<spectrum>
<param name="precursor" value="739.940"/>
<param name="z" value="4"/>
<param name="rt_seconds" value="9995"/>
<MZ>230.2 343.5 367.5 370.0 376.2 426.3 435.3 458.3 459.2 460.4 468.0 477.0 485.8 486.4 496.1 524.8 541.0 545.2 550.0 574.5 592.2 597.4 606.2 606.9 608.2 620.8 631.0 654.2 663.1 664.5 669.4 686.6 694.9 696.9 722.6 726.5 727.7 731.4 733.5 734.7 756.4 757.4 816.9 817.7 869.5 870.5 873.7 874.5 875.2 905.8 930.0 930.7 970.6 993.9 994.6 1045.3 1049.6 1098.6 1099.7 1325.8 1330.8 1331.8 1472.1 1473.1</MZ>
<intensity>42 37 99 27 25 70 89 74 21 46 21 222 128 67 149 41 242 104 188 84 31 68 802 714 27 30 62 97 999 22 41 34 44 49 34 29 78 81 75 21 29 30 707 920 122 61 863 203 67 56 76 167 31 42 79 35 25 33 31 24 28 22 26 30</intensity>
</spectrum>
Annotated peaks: y1 at 376.2, y2 at 733.5, y2^2 at 367.5, y4^2 at 460.4, y6^2 at 574.5, y7^2 at 631.0, y10^2 at 816.9, y10^3 at 545.2, y11^2 at 873.7, b2 at 458.3, b4 at 669.4, b5 at 756.4, b6 at 869.5, b6^2 at 435.3, b7 at 970.6, b7^2 at 485.8, b8 at 1098.6, b8^2 at 550.0, b9^2 at 606.2, b10^2 at 663.1, b11 at 1472.1, b14^2 at 905.8, b10-H2O^2 at 654.2, b2 isotope at 459.2, y2 isotope at 734.7, b6 isotope at 870.5
What it could be:
- (tmt)-IDPNSLTQLLFPQLVEADK(tmt)K(tmt), secure
Modified residues: a TMT 6/10/11-plex tag on the N-terminus, a TMT 6/10/11-plex tag on K19 and a TMT 6/10/11-plex tag on K20
Chemical formula: C127[13C]12H229N28[15N]3O38
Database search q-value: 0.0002
Organism: Paratrimastix pyriformis

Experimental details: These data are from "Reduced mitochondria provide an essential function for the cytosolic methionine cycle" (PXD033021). Taxonomy: Paratrimastix pyriformis. The sample: material: cells; tmt channels: differential centrifugation subcellular fractions (LOPIT). The proteins had been digested by trypsin. The instrument was Orbitrap Fusion, and the fragmentation method was CID. Fragments were measured at unit resolution, so match them within 0.5 m/z.